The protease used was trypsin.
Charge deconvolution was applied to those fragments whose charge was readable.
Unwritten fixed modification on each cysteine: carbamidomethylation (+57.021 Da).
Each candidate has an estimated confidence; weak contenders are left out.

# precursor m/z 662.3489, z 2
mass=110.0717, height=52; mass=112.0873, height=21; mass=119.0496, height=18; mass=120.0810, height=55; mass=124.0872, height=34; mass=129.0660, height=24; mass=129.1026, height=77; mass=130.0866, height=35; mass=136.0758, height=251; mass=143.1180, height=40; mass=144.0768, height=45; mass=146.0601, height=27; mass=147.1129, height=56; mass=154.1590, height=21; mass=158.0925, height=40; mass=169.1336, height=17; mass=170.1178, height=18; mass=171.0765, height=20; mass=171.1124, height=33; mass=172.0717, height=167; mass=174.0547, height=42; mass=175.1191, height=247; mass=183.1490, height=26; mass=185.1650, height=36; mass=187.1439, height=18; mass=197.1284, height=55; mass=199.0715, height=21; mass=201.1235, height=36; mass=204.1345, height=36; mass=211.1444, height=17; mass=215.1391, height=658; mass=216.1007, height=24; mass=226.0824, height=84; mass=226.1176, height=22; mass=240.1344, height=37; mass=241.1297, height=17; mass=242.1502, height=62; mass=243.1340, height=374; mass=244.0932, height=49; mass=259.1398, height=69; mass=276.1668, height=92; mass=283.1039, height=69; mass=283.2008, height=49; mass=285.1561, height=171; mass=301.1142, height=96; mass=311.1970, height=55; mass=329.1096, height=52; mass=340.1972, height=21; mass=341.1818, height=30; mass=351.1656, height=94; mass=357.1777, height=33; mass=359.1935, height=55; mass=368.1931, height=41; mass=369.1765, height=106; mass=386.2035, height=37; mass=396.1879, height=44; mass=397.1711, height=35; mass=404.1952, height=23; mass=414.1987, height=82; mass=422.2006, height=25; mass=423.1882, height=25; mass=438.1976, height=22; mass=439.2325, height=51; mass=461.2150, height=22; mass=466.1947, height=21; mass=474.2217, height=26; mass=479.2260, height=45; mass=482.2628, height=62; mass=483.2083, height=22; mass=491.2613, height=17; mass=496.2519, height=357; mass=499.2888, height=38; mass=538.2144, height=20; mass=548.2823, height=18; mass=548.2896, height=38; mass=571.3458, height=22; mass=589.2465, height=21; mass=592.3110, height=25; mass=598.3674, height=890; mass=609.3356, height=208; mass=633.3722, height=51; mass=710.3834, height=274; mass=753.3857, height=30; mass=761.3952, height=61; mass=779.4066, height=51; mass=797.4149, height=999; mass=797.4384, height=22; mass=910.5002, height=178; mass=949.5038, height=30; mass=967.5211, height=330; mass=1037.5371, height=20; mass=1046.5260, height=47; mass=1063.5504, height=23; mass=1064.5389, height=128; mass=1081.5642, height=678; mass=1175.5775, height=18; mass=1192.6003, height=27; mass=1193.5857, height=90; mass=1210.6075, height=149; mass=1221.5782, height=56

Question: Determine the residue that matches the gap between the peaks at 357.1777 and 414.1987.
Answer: The match is glycine (G): gap 57.0210, residue mass 57.0215.

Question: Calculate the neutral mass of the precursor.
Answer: Subtract 1.00728 from the m/z and multiply the result by 2: 1322.683 Da.

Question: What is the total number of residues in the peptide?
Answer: The peptide has 12 residues.

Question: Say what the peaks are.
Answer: 175.1191 -> y(1), 276.1668 -> y(2), 439.2325 -> y(3), 496.2519 -> y(4), 609.3356 -> y(5), 710.3834 -> y(6), 797.4149 -> y(7), 910.5002 -> y(8), 967.5211 -> y(9), 1081.5642 -> y(10), 1210.6075 -> y(11), 243.1340 -> b(2), 357.1777 -> b(3), 414.1987 -> b(4), 158.0925 -> y(1)-NH3, 259.1398 -> y(2)-NH3, 422.2006 -> y(3)-NH3, 479.2260 -> y(4)-NH3, 592.3110 -> y(5)-NH3, 779.4066 -> y(7)-H2O, 949.5038 -> y(9)-H2O, 1063.5504 -> y(10)-H2O, 1064.5389 -> y(10)-NH3, 1192.6003 -> y(11)-H2O, 1193.5857 -> y(11)-NH3, 396.1879 -> b(4)-H2O, 397.1711 -> b(4)-NH3, 215.1391 -> a(2), 386.2035 -> a(4), 143.1180 -> int(GL-CO), 144.0768 -> int(NG-CO), 171.1124 -> int(GL), 172.0717 -> int(NG), 201.1235 -> int(LS), 226.0824 -> int(EN-H2O), 244.0932 -> int(EN), 283.1039 -> int(ENG-H2O), 285.1561 -> int(NGL), 301.1142 -> int(ENG), 359.1935 -> int(GLST), 112.0873 -> immonium R-NH3, 136.0758 -> immonium Y

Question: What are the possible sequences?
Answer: IENGLSTLGYTR [near certain, 99%]

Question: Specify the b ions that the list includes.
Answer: b2, b3 and b4.